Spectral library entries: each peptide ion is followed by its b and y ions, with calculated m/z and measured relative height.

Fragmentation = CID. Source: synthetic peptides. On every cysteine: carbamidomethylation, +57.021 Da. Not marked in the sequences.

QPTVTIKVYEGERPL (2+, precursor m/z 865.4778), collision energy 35
327.166 5 b3
385.256 25 y3
426.235 4 b4
432.217 1 y7^2
434.269 4 b8^2
514.298 6 y4
527.282 4 b5
545.798 7 y9^2
571.320 93 y5
602.340 11 y10^2
640.366 14 b6
652.864 24 y11^2
673.354 8 b12^2
700.362 47 y6
702.398 16 y12^2
751.404 51 b13^2
752.922 71 y13^2
768.461 43 b7
799.930 100 b14^2
801.448 79 y14^2
863.426 1 y7
962.494 84 y8
1030.593 12 b9
1090.589 92 y9
1159.636 21 b10
1203.673 23 y10
1216.657 2 b11
1304.721 33 y11
1345.700 5 b12
1403.789 8 y12
1501.801 2 b13
1504.837 17 y13

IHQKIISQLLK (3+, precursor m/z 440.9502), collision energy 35
126.079 1 b2^2
147.113 8 y1
190.108 1 b3^2
251.150 54 b2
251.173 54 y4^2
254.156 7 b4^2
260.197 4 y2
294.689 3 y5^2
310.698 40 b5^2
351.231 12 y6^2
367.240 29 b6^2
373.281 6 y3
379.209 17 b3
407.773 12 y7^2
471.821 10 y8^2
474.785 9 b8^2
501.340 6 y4
507.304 23 b4
531.327 20 b9^2
535.850 70 y9^2
588.372 100 y5
604.380 88 y10^2
620.388 13 b5
701.456 46 y6
733.472 6 b6
814.540 13 y7
820.504 1 b7
942.635 3 y8
948.562 1 b8
1061.647 1 b9

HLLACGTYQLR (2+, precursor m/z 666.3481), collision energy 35
251.150 38 b2
288.203 2 y2
298.155 1 b5^2
326.665 1 b6^2
364.234 8 b3
369.201 1 y6^2
377.189 1 b7^2
416.262 2 y3
435.271 9 b4
449.216 1 y7^2
484.735 1 y8^2
541.277 1 y9^2
579.292 6 b10^2
579.325 6 y4
595.302 8 b5
597.819 4 y10^2
652.324 2 b6
680.373 3 y5
737.394 18 y6
753.371 2 b7
897.425 28 y7
916.435 2 b8
968.462 53 y8
1044.493 2 b9
1081.546 100 y9
1157.577 3 b10
1194.630 11 y10

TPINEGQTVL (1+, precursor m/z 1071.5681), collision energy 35
312.192 1 b3
332.218 1 y3
426.235 7 b4
460.277 1 y4
517.298 1 y5
555.277 24 b5
612.299 14 b6
646.341 3 y6
740.357 30 b7
760.384 11 y7
841.405 24 b8
873.468 3 y8
940.473 100 b9
970.520 4 y9

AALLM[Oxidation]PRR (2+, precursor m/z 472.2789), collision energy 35
143.081 6 b2
175.119 74 y1
256.166 76 b3
288.158 14 y4^2
331.220 4 y2
344.700 16 y5^2
369.250 63 b4
385.223 15 b7^2
401.242 48 y6^2
428.273 100 y3
436.760 21 y7^2
516.285 30 b5
575.308 20 y4
613.338 6 b6
688.392 11 y5
769.439 79 b7
801.476 5 y6
872.513 1 y7

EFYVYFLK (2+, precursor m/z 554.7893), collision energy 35
260.197 4 y2
277.118 2 b2
335.202 1 y5^2
407.265 27 y3
416.734 10 y6^2
440.182 1 b3
490.268 1 y7^2
539.250 1 b4
570.329 100 y4
669.397 13 y5
702.313 1 b5
832.460 11 y6
849.382 1 b6
962.466 1 b7

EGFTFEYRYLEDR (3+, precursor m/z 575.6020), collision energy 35
175.119 2 y1
187.071 1 b2
210.098 1 y3^2
266.640 2 y4^2
290.146 11 y2
334.140 1 b3
348.172 3 y5^2
419.188 44 y3
426.222 18 y6^2
435.187 1 b4
507.754 43 y7^2
515.735 1 b8^2
532.273 10 y4
572.275 1 y8^2
597.267 1 b9^2
645.809 100 y9^2
653.809 1 b10^2
695.336 11 y5
696.333 29 y10^2
711.298 1 b6
718.330 1 b11^2
769.867 7 y11^2
775.844 1 b12^2
874.362 1 b7
1014.500 1 y7
1290.611 1 y9

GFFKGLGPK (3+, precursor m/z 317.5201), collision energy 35
122.586 1 y2^2
147.113 1 y1
151.097 1 y3^2
205.097 11 b2
207.639 1 y4^2
236.150 1 y5^2
240.634 1 b4^2
244.166 1 y2
269.145 1 b5^2
300.197 1 y6^2
301.187 3 y3
325.687 1 b6^2
352.166 1 b3
354.197 1 b7^2
373.732 100 y7^2
402.724 1 b8^2
414.271 1 y4
447.266 1 y8^2
471.293 1 y5
480.261 1 b4
537.282 1 b5
599.388 1 y6
650.366 1 b6
707.388 1 b7

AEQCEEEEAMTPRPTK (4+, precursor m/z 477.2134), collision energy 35
147.113 1 y1
173.110 12 y3^2
200.127 1 y5^3
201.087 12 b2
251.161 1 y4^2
277.490 1 y7^3
299.687 4 y5^2
301.169 4 y8^3
329.146 7 b3
344.183 5 y9^3
345.213 10 y3
350.211 8 y6^2
387.197 10 y10^3
415.731 24 y7^2
430.212 11 y11^3
451.250 58 y8^2
473.226 1 y12^3
489.176 9 b4
501.314 1 y4
515.771 100 y9^2
569.255 9 y14^3
580.292 70 y10^2
598.367 1 y5
612.270 1 y15^3
618.219 15 b5
644.814 13 y11^2
699.415 1 y6
709.335 1 y12^2
747.261 14 b6
781.317 1 b13^2
789.350 1 y13^2
829.843 1 b14^2
830.455 1 y7
853.380 1 y14^2
876.304 5 b7
880.367 1 b15^2
901.492 1 y8
1005.347 2 b8
1076.384 1 b9

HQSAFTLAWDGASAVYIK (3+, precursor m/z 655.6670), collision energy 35
212.134 2 y3^2
260.197 13 y2
266.125 3 b2
286.135 6 b5^2
297.186 4 y5^2
353.157 10 b3
376.221 5 y7^2
393.201 21 b7^2
404.732 2 y8^2
423.260 78 y3
424.194 20 b4
428.719 41 b8^2
462.245 8 y9^2
521.759 49 b9^2
522.329 72 y4
555.285 53 y10^2
571.262 38 b5
579.272 39 b10^2
590.803 39 y11^2
593.366 81 y5
607.783 30 b11^2
643.302 84 b12^2
647.346 73 y12^2
672.310 13 b6
680.398 38 y6
686.818 32 b13^2
722.336 41 b14^2
751.435 22 y7
771.870 100 b15^2
785.394 29 b7
808.456 78 y8
850.438 9 y16^2
853.402 71 b16^2
856.431 88 b8
909.944 74 b17^2
914.467 9 y17^2
923.483 58 y9
1042.510 5 b9
1109.563 22 y10
1157.537 1 b10
1180.600 6 y11
1214.559 1 b11
1293.684 1 y12

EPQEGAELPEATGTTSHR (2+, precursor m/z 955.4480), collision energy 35
312.178 1 y2
355.161 2 b3
399.210 2 y3
484.204 1 b4
500.258 5 y4
528.757 1 y10^2
541.225 1 b5
585.299 1 y11^2
601.305 2 y5
612.262 3 b6
658.327 11 y6
685.339 1 y13^2
713.850 5 y14^2
741.305 5 b7
759.374 11 y7
778.371 4 y15^2
830.411 11 y8
842.400 10 y16^2
854.389 18 b8
868.392 1 b17^2
959.454 1 y9
1056.507 100 y10
1080.484 2 b10
1151.521 3 b11
1169.591 24 y11
1252.569 2 b12
1298.634 10 y12
1309.591 1 b13
1369.671 3 y13
1410.638 1 b14
1426.692 7 y14
1511.686 1 b15
1555.735 2 y15
1598.718 1 b16
1683.793 1 y16
1735.777 1 b17

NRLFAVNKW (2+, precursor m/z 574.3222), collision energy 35
205.097 7 y1
266.156 1 b4^2
271.151 6 b2
301.674 1 b5^2
333.192 11 y2
351.208 1 b6^2
384.235 5 b3
408.230 1 b7^2
439.250 1 y7^2
447.235 13 y3
472.277 7 b8^2
517.301 1 y8^2
531.304 24 b4
546.303 5 y4
602.341 34 b5
617.341 5 y5
701.409 100 b6
764.409 7 y6
815.452 67 b7
877.493 3 y7
943.547 35 b8

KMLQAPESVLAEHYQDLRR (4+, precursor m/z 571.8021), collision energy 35
166.114 1 y2^2
175.119 13 y1
187.115 2 y4^3
187.117 2 b3^2
222.656 38 y3^2
229.801 1 y5^3
251.146 2 b4^2
260.143 2 b2
280.169 1 y4^2
284.156 2 y6^3
329.842 2 y7^3
331.220 3 y2
335.191 8 b6^2
344.198 3 y5^2
373.227 8 b3
396.535 9 y9^3
399.713 6 b7^2
425.730 10 y6^2
434.230 19 y10^3
443.229 9 b8^2
444.304 12 y3
467.253 10 y11^3
492.763 4 b9^2
494.260 28 y7^2
496.264 24 y12^3
501.285 14 b4
533.273 11 b14^3
549.305 12 b10^2
558.781 42 y8^2
559.331 45 y4
575.959 2 b15^3
584.823 5 b11^2
594.299 100 y9^2
595.308 31 y15^3
614.301 7 b16^3
649.345 7 b12^2
650.841 96 y10^2
669.375 5 b6
675.689 14 y17^3
687.390 1 y5
700.376 32 y11^2
704.030 4 b18^3
717.874 15 b13^2
719.369 29 y18^3
743.892 60 y12^2
798.418 14 b7
799.406 21 b14^2
808.413 37 y13^2
850.453 3 y6
856.939 42 y14^2
863.435 2 b15^2
885.450 14 b8
892.458 21 y15^2
920.949 68 b16^2
956.487 8 y16^2
977.491 1 b17^2
984.518 13 b9
987.512 1 y7
1013.029 1 y17^2
1055.541 1 b18^2
1078.549 1 y18^2
1097.602 1 b10
1116.554 1 y8
1168.639 1 b11

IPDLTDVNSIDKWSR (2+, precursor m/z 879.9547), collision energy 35
262.151 2 y2
326.171 8 b3
439.255 3 b4
446.238 1 y7^2
448.230 7 y3
503.259 1 y8^2
540.303 3 b5
552.793 5 y9^2
576.325 53 y4
610.307 3 y10^2
655.330 18 b6
656.343 3 b12^2
660.831 8 y11^2
691.352 16 y5
717.373 43 y12^2
749.383 2 b13^2
754.398 6 b7
774.886 42 y13^2
804.436 9 y6
823.413 100 y14^2
868.441 3 b8
891.468 14 y7
955.473 3 b9
1005.511 36 y8
1068.557 3 b10
1104.580 38 y9
1183.584 30 b11
1219.607 26 y10
1311.679 5 b12
1320.654 26 y11
1433.738 4 y12
1497.758 4 b13
1548.765 8 y13
1584.790 2 b14
1645.818 1 y14